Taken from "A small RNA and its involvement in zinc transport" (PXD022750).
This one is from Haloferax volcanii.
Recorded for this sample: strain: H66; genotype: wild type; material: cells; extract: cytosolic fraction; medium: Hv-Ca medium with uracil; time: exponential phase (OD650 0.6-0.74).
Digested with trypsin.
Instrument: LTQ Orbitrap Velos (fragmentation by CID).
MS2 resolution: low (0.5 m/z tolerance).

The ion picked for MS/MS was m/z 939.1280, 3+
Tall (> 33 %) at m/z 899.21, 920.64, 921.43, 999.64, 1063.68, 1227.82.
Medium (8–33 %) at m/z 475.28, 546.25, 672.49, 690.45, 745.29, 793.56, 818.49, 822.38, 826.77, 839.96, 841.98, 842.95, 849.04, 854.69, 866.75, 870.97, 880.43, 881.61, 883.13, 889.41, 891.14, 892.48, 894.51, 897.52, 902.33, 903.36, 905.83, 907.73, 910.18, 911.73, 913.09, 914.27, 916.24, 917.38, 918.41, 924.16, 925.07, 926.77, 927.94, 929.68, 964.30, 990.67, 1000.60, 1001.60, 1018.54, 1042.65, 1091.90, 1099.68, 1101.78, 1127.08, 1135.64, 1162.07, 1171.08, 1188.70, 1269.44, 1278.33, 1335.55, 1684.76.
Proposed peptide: DTLAM(ox)IASENHVSEAVLEAQGSALTNK
ID confidence: near certain
Molecular formula: C117H195N33O45S; Mass error: -3.0 ppm; Matched intensity: 40%; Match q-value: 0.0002; Protein: Serine hydroxymethyltransferase (glyA1, D4GXG2); Position in protein: 26-52; Taxon: Haloferax volcanii; Neutral mass: 2814.362 Da; Stretches of unproven order: D1-A7, S8-A15, G21-S22
Peak assignments: 475.28: y4 | 546.25: y5 | 672.49: y7-H2O | 690.45: y7 | 793.56: b15++ | 818.49: y8 | 842.95: b16++ | 889.41: y9 | 899.21: b17++ | 964.30: b18++ | 1018.54: y10 | 1042.65: y20++ | 1063.68: b20++ | 1135.64: b22++ | 1162.07: b23-H2O++ | 1171.08: b23++ | 1227.82: b24++ | 1278.33: b25++ | 1335.55: b26++ | 1684.76: b16